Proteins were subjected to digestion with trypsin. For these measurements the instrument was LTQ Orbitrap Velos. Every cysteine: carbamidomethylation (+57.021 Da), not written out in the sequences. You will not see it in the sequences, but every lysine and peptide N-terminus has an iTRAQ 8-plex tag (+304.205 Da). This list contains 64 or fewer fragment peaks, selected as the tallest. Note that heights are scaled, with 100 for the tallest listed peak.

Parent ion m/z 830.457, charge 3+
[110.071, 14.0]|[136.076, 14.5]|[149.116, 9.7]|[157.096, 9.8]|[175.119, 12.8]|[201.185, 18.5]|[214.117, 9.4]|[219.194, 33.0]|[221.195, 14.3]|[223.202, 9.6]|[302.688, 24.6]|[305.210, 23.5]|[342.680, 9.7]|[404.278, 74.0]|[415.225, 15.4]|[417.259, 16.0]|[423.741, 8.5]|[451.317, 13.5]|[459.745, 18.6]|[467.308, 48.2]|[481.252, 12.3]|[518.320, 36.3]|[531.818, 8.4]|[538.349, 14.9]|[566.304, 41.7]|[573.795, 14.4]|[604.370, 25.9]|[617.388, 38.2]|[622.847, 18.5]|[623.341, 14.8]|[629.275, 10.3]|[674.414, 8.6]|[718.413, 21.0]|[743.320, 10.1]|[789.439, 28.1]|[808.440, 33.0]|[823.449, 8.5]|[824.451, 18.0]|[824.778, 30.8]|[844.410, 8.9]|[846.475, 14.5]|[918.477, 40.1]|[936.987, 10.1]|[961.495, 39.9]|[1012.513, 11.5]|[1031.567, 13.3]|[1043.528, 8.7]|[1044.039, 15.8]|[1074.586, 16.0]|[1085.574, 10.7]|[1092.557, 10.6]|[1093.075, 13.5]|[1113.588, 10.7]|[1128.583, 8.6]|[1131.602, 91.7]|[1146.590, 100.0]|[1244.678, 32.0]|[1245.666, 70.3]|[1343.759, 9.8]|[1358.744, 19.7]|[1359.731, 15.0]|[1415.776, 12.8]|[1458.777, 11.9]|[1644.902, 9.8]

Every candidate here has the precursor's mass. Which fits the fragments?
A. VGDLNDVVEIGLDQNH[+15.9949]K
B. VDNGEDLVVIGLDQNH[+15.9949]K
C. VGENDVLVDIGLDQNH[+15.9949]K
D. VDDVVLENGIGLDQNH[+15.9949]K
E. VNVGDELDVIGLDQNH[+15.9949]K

E = VNVGDELDVIGLDQNH[+15.9949]K. Count of matched b and y ions: 19 for A, 20 for B, 22 for C, 18 for D and 28 for E.

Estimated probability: 0.90
Explained peaks: Imm-H at 110.071, internal VG at 157.096, internal NV at 214.117, y2 2+ at 302.688, cleaved tag at 305.210, b1 at 404.278, y4-NH3 2+ at 415.225, y4 2+ at 423.741, y1 at 451.317, y5 2+ at 481.252, b2 at 518.320, y7 2+ at 566.304, y2 at 604.370, b3 at 617.388, y8 2+ at 622.847, b4 at 674.414, y3 at 718.413, b5 at 789.439, precursor-H2O 3+ at 824.451, precursor-NH3 3+ at 824.778, y4 at 846.475, b6 at 918.477, y14 2+ at 936.987, y5 at 961.495, b7 at 1031.567, y16 2+ at 1043.528, y16 2+ M+1 at 1044.039, y6 at 1074.586, y7-H2O at 1113.588, b8-H2O at 1128.583, y7 at 1131.602, b8 at 1146.590, y8 at 1244.678, b9 at 1245.666, y9 at 1343.759, b10 at 1358.744, b11 at 1415.776, y10 at 1458.777